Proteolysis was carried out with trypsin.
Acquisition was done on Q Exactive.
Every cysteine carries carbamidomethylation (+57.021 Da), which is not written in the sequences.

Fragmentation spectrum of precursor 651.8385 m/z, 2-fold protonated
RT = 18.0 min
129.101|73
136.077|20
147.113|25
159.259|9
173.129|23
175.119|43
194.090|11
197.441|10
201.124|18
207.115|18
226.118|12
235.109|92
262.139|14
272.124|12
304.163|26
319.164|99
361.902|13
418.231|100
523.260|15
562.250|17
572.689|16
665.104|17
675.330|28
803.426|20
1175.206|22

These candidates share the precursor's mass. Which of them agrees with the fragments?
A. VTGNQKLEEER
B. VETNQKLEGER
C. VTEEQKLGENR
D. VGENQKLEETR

Pick A, VTGNQKLEEER. Matches among the b and y ions: 6 for A, 2 for B, 2 for C and 1 for D.

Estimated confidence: 0.99
Identified fragments: {"173.13": "a2", "175.12": "y1", "201.12": "b2", "304.16": "y2", "562.25": "y4", "675.33": "y5", "803.43": "y6"}